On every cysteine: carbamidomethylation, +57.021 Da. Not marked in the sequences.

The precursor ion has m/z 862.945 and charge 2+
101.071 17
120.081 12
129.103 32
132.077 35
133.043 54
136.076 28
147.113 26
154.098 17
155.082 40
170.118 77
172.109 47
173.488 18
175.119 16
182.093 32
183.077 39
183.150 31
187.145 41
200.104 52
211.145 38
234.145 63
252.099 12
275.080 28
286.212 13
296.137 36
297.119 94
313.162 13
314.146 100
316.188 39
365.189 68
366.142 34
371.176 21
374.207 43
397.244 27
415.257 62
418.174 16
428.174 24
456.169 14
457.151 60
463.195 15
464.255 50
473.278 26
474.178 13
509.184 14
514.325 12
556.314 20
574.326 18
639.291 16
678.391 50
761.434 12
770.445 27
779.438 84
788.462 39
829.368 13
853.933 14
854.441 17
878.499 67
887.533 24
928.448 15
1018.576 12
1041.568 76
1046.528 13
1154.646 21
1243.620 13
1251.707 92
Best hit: QANCPLYVTK[hydroxyisobutyryl]VMSK
Probability correct: 90%
Not ruled out: none found
Modified residues: hydroxyisobutyrylation on K10 | Calculated mass: 1723.8637 Da | Matched intensity: 76% | Backbone bonds with an ion: 12 of 13 | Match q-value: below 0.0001 | Protein match: Dihydropyrimidinase-related protein 4 (Dpysl4, O35098) | Residues: 245-258 | Organism: Mus musculus | Measured neutral mass: 1723.875 Da
Assignments:
- 147.113: y1+
- 234.145: y2+
- 365.189: y3+
- 464.255: y4+
- 678.391: y5+
- 779.438: y6+
- 878.499: y7+
- 1041.568: y8+
- 1154.646: y9+
- 1251.707: y10+
- 200.104: b2+
- 314.146: b3+
- 474.178: b4+
- 129.103: y1-H2O+
- 182.093: b2-H2O+
- 183.077: b2-NH3+
- 296.137: b3-H2O+
- 297.119: b3-NH3+
- 456.169: b4-H2O+
- 457.151: b4-NH3+
- 829.368: b7-H2O+
- 928.448: b8-H2O+
- 1243.620: b10-H2O+
- 101.071: a1+
- 172.109: a2+
- 853.933: parent-H2O++
- 183.150: int. PL-CO
- 211.145: int. PL
- 275.080: int. NC
- 316.188: int. TK[hydroxyisobutyryl]
- 371.176: int. CPL
- 374.207: int. PLY
- 397.244: int. VTK[hydroxyisobutyryl]-H2O
- 415.257: int. VTK[hydroxyisobutyryl]
- 473.278: int. PLYV
- 514.325: int. VTK[hydroxyisobutyryl]V
- 574.326: int. PLYVT
- 788.462: int. PLYVTK[hydroxyisobutyryl]
- 133.043: immonium C(cam)
- 136.076: immonium Y
- 854.441: parent-H2O++ isotope

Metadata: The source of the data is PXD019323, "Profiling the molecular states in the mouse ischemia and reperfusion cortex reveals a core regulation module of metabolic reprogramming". The sample under study is from Mus musculus. Protease used: trypsin. For these measurements the instrument was Q Exactive Plus and fragmentation was done by HCD.